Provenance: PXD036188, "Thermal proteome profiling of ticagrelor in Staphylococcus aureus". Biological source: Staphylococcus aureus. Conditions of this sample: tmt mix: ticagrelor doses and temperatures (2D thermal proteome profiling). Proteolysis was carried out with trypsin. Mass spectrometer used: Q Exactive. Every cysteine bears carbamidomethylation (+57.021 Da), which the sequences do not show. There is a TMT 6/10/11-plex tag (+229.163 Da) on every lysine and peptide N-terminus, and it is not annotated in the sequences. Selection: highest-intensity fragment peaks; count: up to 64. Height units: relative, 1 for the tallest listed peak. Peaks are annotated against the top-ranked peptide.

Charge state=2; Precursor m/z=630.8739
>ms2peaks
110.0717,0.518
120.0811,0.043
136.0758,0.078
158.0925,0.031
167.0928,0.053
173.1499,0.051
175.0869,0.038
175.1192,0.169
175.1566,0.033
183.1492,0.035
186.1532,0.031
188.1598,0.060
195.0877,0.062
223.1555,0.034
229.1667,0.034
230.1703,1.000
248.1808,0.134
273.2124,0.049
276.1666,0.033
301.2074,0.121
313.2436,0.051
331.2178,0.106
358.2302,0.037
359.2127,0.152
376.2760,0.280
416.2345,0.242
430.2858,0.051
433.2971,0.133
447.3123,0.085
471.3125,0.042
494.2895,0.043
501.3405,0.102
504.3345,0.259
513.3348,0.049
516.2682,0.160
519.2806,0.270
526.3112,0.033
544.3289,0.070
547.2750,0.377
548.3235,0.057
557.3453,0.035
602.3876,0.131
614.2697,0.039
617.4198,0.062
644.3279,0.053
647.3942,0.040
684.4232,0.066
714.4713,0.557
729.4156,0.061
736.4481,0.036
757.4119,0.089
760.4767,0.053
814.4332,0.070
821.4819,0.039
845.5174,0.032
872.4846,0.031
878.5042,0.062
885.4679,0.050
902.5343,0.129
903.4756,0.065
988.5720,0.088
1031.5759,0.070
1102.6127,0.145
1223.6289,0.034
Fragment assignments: 376.2760: y1 +K; 447.3123: y2 +A; 504.3345: y3 +G; 617.4198: y4 +I; 714.4713: y5 +P; 845.5174: y6 +M; 902.5343: y7 +G; 359.2127: b1 +E; 416.2345: b2 +G; 547.2750: b3 +M; 644.3279: b4 +P; 757.4119: b5 +I; 814.4332: b6 +G; 885.4679: b7 +A; 430.2858: y2-NH3; 331.2178: a1; 519.2806: a3; 729.4156: a5; 230.1703: whole tag
First choice: EGMPIGAK
Confidence: 99%
Modified residues: only the fixed ones; Error: +1.5 ppm; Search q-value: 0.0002